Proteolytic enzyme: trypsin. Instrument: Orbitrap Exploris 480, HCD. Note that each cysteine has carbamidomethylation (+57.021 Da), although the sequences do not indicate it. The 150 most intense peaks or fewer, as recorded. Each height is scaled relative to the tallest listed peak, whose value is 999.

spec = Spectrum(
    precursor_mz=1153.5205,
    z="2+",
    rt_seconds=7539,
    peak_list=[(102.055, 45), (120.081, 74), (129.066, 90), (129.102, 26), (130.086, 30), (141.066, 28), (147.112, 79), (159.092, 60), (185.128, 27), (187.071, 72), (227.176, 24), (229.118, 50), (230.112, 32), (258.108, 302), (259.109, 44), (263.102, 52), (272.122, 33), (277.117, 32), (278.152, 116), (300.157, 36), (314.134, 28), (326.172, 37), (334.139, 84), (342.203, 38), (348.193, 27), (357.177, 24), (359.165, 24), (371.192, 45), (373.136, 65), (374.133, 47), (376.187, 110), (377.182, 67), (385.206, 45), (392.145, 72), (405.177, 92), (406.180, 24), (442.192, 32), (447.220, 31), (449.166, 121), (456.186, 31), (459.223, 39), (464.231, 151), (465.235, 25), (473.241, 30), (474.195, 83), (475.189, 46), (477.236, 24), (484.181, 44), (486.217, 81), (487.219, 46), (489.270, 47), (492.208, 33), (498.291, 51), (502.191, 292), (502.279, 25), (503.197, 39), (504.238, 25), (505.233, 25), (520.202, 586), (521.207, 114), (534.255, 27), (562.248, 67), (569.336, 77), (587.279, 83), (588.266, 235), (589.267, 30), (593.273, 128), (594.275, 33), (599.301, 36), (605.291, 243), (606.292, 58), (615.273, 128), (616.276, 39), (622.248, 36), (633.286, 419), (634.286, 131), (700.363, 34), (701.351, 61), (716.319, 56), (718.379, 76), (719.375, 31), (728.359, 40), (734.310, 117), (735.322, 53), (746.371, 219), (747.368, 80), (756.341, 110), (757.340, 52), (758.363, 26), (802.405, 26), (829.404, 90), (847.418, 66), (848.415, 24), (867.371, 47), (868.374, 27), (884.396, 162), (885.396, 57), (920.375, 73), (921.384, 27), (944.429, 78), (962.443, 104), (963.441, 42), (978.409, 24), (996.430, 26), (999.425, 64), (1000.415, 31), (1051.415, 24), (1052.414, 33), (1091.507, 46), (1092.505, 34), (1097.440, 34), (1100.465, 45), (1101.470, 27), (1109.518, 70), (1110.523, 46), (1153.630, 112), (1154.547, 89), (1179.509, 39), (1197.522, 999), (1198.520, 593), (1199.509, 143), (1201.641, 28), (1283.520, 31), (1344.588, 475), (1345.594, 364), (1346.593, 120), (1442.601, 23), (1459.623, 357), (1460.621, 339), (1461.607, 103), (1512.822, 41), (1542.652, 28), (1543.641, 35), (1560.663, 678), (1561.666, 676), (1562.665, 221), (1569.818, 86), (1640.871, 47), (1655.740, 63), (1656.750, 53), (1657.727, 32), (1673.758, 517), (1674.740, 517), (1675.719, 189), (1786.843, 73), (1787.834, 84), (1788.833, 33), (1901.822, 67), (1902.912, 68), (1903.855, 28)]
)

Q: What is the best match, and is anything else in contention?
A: {"AGEFDILTDFPTDQYEWMK": "99%"}

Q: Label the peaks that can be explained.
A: y9 = 1197.52, y12 = 1560.66, y12 isotope = 1561.67, y9 isotope = 1198.52, b5 = 520.20, y13 = 1673.76, y10 = 1344.59, b6 = 633.29, y10 isotope = 1345.59, y11 = 1459.62, y11 isotope = 1460.62, b3 = 258.11, b5-H2O = 502.19, a6 = 605.29, y12 2nd isotope = 1562.67, b7 = 746.37, y6 = 884.40, y3 = 464.23, b6 isotope = 634.29, y4 = 593.27, b6-H2O = 615.27, int(GEFD) = 449.17, y10 2nd isotope = 1346.59, y2 = 278.15, b5 isotope = 521.21, int(FDI) = 376.19, y5 = 756.34, b9 = 962.44, b4 = 405.18, b2 = 129.07, b8-H2O = 829.40, int(GEF) = 334.14, y14 isotope = 1787.83, b7 isotope = 747.37, y1 = 147.11, b9-H2O = 944.43, a7 = 718.38, imm(F) = 120.08, y14 = 1786.84, int(EFD) = 392.15, int(GE) = 187.07, b10 = 1109.52, a4 = 377.18, b8 = 847.42, y7 = 999.43, y13-H2O = 1655.74, imm(W) = 159.09, a6 isotope = 606.29, y6 isotope = 885.40, y13-H2O isotope = 1656.75, int(FD) = 263.10, y5 isotope = 757.34, int(DI) = 229.12, int(FDIL) = 489.27, y6-NH3 = 867.37, int(EFD-H2O) = 374.13, b10-H2O = 1091.51, b10 isotope = 1110.52, y8 = 1100.47, imm(E) = 102.06, int(EF-H2O) = 259.11, b9 isotope = 963.44, b7-H2O = 728.36, b5-H2O isotope = 503.20, b6-H2O isotope = 616.28, y9-H2O = 1179.51, int(DIL) = 342.20, y12-NH3 = 1543.64, b10-H2O isotope = 1092.51, y4 isotope = 594.28, a5 = 492.21, y14 2nd isotope = 1788.83, int(PTDQ) = 442.19, int(EF) = 277.12, a3 = 230.11, y1-NH3 = 130.09, y12-H2O = 1542.65, int(PTD) = 314.13, y6-NH3 isotope = 868.37, y8 isotope = 1101.47, y1-H2O = 129.10, y3 isotope = 465.24, int(LTDF) = 477.24, b8 isotope = 848.42, int(IL) = 227.18, b4 isotope = 406.18, y11-NH3 = 1442.60